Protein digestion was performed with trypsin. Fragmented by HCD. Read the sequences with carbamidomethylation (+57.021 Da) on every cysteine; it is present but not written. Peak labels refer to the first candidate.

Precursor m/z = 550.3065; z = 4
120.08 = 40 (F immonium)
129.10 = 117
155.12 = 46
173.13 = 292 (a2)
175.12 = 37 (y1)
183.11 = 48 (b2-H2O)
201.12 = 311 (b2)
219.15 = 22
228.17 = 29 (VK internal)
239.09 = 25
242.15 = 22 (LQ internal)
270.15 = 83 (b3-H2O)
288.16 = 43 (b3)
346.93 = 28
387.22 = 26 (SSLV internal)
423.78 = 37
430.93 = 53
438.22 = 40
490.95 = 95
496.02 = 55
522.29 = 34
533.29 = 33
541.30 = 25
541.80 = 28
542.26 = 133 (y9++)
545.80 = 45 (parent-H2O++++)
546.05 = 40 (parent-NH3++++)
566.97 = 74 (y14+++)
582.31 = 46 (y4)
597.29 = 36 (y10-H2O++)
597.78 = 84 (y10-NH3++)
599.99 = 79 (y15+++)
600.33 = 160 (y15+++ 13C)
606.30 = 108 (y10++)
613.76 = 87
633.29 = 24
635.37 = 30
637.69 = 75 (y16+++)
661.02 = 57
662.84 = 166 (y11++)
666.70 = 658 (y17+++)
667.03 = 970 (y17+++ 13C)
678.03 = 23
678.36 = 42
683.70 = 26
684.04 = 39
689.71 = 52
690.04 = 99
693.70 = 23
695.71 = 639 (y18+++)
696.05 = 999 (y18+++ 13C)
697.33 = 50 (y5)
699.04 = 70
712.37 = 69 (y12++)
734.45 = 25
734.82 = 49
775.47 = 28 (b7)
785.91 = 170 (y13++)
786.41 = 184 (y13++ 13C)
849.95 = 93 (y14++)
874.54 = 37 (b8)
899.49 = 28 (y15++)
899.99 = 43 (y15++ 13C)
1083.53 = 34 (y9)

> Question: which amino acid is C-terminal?
That is arginine (R).

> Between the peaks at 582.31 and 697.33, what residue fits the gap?
Gap of 115.02 observed, consistent with residue mass 115.03 for aspartate (D).

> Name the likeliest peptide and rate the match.
LSSLVKFVLQSNGKDYMIR
Posterior probability: 99%

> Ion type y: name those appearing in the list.
y1, y4, y5, y9, y10, y11, y12, y13, y14, y15, y16, y17 and y18.

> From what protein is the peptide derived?
Ferredoxin-fold anticodon-binding domain-containing protein 1 (FDXACB1, Q9BRP7), residues 433 to 451.

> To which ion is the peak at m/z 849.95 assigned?
Ion y14++ is the peak at m/z 849.95: the last 14 residues (KFVLQSNGKDYMIR), charge 2+.